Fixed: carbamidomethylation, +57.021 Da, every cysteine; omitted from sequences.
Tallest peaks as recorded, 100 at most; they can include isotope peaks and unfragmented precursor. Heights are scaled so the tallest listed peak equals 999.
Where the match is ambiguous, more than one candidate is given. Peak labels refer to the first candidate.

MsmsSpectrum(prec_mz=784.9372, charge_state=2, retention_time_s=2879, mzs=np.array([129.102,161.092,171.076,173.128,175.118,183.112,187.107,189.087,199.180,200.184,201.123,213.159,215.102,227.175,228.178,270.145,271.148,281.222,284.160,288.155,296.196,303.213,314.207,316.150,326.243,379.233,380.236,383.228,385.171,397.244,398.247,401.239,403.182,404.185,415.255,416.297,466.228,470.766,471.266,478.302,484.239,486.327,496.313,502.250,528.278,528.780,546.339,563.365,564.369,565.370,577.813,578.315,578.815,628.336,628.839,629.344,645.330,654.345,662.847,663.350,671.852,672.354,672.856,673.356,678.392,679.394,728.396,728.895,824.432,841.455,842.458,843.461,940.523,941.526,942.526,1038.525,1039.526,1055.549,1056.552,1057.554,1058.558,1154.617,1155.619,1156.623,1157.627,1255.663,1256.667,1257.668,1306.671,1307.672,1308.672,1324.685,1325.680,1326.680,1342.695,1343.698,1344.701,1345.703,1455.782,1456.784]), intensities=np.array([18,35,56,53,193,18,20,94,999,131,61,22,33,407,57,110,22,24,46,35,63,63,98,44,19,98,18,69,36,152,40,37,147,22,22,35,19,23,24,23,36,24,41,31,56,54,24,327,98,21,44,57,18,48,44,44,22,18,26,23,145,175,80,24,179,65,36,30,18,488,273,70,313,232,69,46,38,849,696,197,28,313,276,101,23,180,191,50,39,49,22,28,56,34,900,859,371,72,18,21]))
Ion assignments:
161.092	ST-CO internal
171.076	ST-H2O internal
173.128	IS-CO internal
175.118	y1
183.112	IS-H2O internal
187.107	VD-CO internal
189.087	ST internal
199.180	a2
200.184	a2+i
201.123	IS internal
215.102	VD internal
227.175	b2
228.178	b2+i
270.145	STV-H2O internal
271.148	STV-H2O internal+i
288.155	STV internal
296.196	b3-H2O
303.213	y2
314.207	b3
316.150	TVD internal
397.244	b4-H2O
398.247	b4-H2O+i
401.239	ISTV internal
403.182	STVD internal
404.185	STVD internal+i
415.255	b4
416.297	y3
470.766	y7^2
471.266	y7^2+i
496.313	b5-H2O
528.278	y8^2
528.780	y8^2+i
546.339	y4-NH3
563.365	y4
564.369	y4+i
565.370	y4+2i
577.813	y9^2
578.315	y9^2+i
578.815	y9^2+2i
628.336	y10^2
628.839	y10^2+i
629.344	y10^2+2i
662.847	y11-H2O^2
663.350	y11-H2O^2+i
671.852	y11^2
672.354	y11^2+i
672.856	y11^2+2i
673.356	y11^2+3i
678.392	y5
679.394	y5+i
728.396	y12^2
728.895	y12^2+i
824.432	y6-NH3
841.455	y6
842.458	y6+i
843.461	y6+2i
940.523	y7
941.526	y7+i
942.526	y7+2i
1038.525	y8-NH3
1039.526	y8-NH3+i
1055.549	y8
1056.552	y8+i
1057.554	y8+2i
1058.558	y8+3i
1154.617	y9
1155.619	y9+i
1156.623	y9+2i
1157.627	y9+3i
1255.663	y10
1256.667	y10+i
1257.668	y10+2i
1324.685	y11-H2O
1325.680	y11-NH3
1326.680	y11-NH3+i
1342.695	y11
1343.698	y11+i
1344.701	y11+2i
1345.703	y11+3i
1455.782	y12
1456.784	y12+i
What it could be:
1. LISTVDVYDFLKR (99%)
Mods: none | Molecular formula: C73H117N17O21 | Monoisotopic mass: 1567.8610 Da | Precursor error: -0.7 ppm | Matched intensity: 95% | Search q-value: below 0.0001 | Neutral mass: 1567.860 Da | Stretches of unproven order: none

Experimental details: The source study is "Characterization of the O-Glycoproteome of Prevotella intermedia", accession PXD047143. Taxonomy: Prevotella intermedia ATCC 25611 = DSM 20706. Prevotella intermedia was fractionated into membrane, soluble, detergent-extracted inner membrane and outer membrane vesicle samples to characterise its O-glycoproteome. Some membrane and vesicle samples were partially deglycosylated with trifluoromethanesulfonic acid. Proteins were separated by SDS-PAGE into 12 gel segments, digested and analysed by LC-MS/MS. Recorded for this sample: strain: ATCC 25611. Protein digestion was performed with trypsin. Acquisition was done on Orbitrap Fusion Lumos.